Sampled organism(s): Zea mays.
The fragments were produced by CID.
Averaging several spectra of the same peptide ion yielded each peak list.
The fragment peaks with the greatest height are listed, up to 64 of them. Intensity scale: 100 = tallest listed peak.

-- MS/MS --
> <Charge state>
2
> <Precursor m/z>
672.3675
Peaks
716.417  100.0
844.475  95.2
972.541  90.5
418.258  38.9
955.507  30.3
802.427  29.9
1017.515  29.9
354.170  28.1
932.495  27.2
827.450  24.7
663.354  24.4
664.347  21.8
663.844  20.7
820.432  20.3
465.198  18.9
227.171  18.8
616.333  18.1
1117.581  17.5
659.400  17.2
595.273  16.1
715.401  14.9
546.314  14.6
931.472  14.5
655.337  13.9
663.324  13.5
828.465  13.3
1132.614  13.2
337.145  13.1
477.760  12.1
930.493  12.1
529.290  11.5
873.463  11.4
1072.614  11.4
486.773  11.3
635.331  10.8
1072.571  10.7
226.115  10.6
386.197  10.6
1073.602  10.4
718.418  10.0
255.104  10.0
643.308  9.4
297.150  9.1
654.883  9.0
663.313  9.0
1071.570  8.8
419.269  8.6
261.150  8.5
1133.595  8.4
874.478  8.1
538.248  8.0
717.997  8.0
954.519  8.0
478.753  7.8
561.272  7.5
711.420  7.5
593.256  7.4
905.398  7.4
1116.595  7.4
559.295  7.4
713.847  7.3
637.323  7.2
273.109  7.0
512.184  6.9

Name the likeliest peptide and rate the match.
GAGSVQQGLQSLAK (firm, 99%)

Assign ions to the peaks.
- b4-H2O, 255.104
- b4, 273.109
- b5-H2O, 354.170
- int. GLQS, 386.197
- y4, 418.258
- y9-H2O 2+, 477.760
- y9 2+, 486.773
- y5-NH3, 529.290
- y5, 546.314
- y13-NH3 2+, 635.331
- y6, 659.400
- precursor-H2O 2+, 663.354
- precursor-NH3 2+, 663.844
- precursor-NH3 2+ isotope, 664.347
- y7, 716.417
- y8-NH3, 827.450
- y8-NH3 isotope, 828.465
- y8, 844.475
- y9-H2O, 954.519
- y9-NH3, 955.507
- y9, 972.541

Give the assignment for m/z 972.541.
Ion y9 is the peak at m/z 972.541: the last 9 residues (QQGLQSLAK), charge 1+.